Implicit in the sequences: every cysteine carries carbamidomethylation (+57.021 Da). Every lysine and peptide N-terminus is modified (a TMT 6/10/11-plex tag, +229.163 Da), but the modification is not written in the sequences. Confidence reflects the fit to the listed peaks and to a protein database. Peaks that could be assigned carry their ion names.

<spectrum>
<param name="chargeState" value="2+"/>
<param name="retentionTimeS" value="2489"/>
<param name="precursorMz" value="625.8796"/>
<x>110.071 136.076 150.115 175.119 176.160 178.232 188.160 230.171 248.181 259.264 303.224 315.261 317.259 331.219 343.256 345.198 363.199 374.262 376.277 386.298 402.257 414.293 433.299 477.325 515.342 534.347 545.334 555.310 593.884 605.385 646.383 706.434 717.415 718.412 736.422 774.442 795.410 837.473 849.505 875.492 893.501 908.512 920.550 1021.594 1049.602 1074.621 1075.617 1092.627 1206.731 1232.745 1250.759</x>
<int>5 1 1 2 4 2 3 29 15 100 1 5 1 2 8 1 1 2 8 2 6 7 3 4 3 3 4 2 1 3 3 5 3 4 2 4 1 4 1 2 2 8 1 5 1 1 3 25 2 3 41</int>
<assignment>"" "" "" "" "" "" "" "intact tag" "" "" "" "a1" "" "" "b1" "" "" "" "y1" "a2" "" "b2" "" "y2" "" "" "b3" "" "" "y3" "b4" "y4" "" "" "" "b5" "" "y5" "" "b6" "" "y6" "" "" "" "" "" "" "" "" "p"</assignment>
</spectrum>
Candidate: LAMTQTK
How sure: secure
Molecular formula: C49[13C]8H101N11[15N]2O15S | Calculated monoisotopic mass: 1249.7470 Da | Error: -1.9 ppm | Explained intensity: 39% | Source protein: Porphobilinogen deaminase (hemC, P16616) | Species: Bacillus subtilis | Neutral mass: 1249.745 Da | Order not shown by the fragments: none

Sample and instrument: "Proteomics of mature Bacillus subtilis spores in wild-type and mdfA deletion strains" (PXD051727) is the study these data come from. Sample from Bacillus subtilis PY79. The sample: strain: PY79; material: mature spores; extract: high pH reversed-phase peptide fraction; fraction: 7. Cleaved with trypsin. The instrument was Orbitrap Fusion.